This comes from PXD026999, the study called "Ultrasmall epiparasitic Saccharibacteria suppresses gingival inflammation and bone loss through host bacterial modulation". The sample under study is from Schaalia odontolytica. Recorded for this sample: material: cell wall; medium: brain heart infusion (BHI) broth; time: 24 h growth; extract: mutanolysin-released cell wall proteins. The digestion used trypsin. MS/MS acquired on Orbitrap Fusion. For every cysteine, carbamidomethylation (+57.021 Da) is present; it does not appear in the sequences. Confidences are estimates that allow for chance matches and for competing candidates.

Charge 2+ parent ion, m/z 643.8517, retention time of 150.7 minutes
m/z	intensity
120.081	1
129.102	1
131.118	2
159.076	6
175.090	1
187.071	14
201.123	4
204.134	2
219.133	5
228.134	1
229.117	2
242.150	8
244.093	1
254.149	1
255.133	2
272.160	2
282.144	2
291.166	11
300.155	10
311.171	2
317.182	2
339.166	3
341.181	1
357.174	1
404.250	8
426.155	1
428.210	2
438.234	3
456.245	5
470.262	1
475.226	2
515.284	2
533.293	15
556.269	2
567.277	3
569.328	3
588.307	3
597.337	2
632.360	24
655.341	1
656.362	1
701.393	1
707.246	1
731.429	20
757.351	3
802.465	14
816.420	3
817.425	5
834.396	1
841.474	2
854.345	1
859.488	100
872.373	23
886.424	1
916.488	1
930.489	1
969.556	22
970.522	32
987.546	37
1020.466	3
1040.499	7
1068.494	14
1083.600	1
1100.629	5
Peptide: DALQGAVVEISGK
Confidence in the match: 0.99
Alternatives: none
Modified residues: none
Calculated mass: 1285.6878 Da
Precursor mass error: +0.8 ppm
Intensity explained: 71%
Protein: Large ribosomal subunit protein bL9 (rplI, A0A0V8RZ27)
Protein positions: 73-85
Organism: Schaalia odontolytica
Observed mass: 1285.689 Da
Assignments: y1-H2O = 129.10, a2 = 159.08, b2 = 187.07, IS internal = 201.12, y2 = 204.13, GAV internal = 228.13, VE internal = 229.12, LQ internal = 242.15, a3 = 272.16, b3-H2O = 282.14, y3 = 291.17, b3 = 300.16, y4 = 404.25, b4 = 428.21, y5-H2O = 515.28, y5 = 533.29, b6 = 556.27, y6 = 632.36, b7 = 655.34, y7 = 731.43, y8 = 802.47, y9-H2O = 841.47, y9 = 859.49, y10-NH3 = 970.52, y10 = 987.55, y11-NH3 = 1083.60, y11 = 1100.63